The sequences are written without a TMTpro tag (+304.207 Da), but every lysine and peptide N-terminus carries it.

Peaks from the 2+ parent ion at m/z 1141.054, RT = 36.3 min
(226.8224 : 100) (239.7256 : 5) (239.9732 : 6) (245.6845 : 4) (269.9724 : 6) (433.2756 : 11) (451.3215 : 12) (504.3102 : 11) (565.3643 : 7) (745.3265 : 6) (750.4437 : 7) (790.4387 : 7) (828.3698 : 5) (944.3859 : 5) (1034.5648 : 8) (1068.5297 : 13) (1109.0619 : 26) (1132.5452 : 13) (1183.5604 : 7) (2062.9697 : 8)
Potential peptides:
1) GAAGTQYDDSNM(+15.99)GQNK (99%)
Elemental formula: C81[13C]14H151N23[15N]4O35S; Calculated mass: 2280.0938 Da; Intensity explained: 43%; Bond coverage: 8 of 15; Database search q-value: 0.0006; Measured neutral mass: 2280.093 Da; Stretches of unproven order: G1-A2, G4-Q6, Y7-D8, S10-M12, G13-Q14
Annotation: 1109.06 -> p-CH4SO^2+; 1132.55 -> p-NH3^2+; 1068.53 -> b8; 451.32 -> y1; 504.31 -> b3; 433.28 -> b2; 565.36 -> y2; 750.44 -> y4; 790.44 -> b6; 1183.56 -> b9

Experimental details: Digestion: trypsin. Analysis was carried out on Orbitrap Fusion Lumos.